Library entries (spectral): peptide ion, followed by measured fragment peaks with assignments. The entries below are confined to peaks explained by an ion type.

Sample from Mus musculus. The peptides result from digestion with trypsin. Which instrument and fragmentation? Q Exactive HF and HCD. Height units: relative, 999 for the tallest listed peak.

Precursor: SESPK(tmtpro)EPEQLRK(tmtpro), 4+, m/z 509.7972
157.10, 167 <SP-CO internal>
185.09, 111 <SP internal>
189.09, 625 <a2+>
199.07, 100 <b2-H2O+>
199.11, 37 <EP-CO internal>
217.08, 597 <b2+>
227.10, 49 <EP internal>
286.10, 59 <b3-H2O+>
304.11, 73 <b3+>
305.21, 530 <whole tag>
355.16, 60 <PEQ internal>
358.89, 57 <y6+++>
424.79, 167 <y4++>
451.32, 147 <y1+>
489.31, 75 <y5++>
529.32, 52 <y6-NH3++>
530.36, 111 <PK(tmtpro) internal>
537.83, 999 <y6++>
546.01, 107 <y8+++>
546.34, 134 <y8+++ iso1>
562.35, 101 <K(tmtpro)E internal>
578.36, 122 <y9+++>
590.40, 55 <y2-NH3+>
593.35, 183 <y7-H2O++>
602.35, 162 <y7++>
607.37, 69 <y10+++>
607.70, 90 <y10+++ iso1>
617.39, 82 <SPK(tmtpro) internal>
659.41, 75 <PK(tmtpro)E internal>
746.44, 47 <ESPK(tmtpro) internal>
1074.66, 50 <y6+>
Est. probability: 99%

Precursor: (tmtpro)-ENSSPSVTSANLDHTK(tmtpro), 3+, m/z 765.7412
157.10, 58 <SP-CO internal>
167.08, 173 <SP-H2O internal>
185.09, 110 <SP internal>
225.10, 46 <DH-CO internal>
239.11, 91 <HT internal>
253.09, 129 <DH internal>
305.21, 313 <whole tag>
336.21, 204 <y3-H2O++>
345.22, 98 <y3++>
385.21, 64 <PSVT internal>
393.73, 54 <y4-H2O++>
406.26, 80 <a1+>
434.26, 353 <b1+>
451.32, 794 <y1+>
534.36, 81 <y2-H2O+>
548.30, 209 <b2+>
552.37, 714 <y2+>
607.34, 56 <a3+>
617.32, 107 <b3-H2O+>
635.33, 271 <b3+>
671.42, 150 <y3-H2O+>
689.43, 443 <y3+>
694.37, 167 <a4+>
704.35, 294 <b4-H2O+>
722.36, 999 <b4+>
786.44, 51 <y4-H2O+>
804.45, 194 <y4+>
888.44, 219 <b6-H2O+>
906.45, 259 <b6+>
917.54, 63 <y5+>
977.52, 79 <a7+>
987.51, 84 <b7-H2O+>
1005.52, 154 <b7+>
1031.58, 68 <y6+>
1088.55, 46 <b8-H2O+>
1106.57, 48 <b8+>
1189.65, 55 <y8+>
1272.69, 61 <y9-H2O+>
1290.70, 64 <y9+>
1606.79, 46 <b13+>
Est. probability: 99%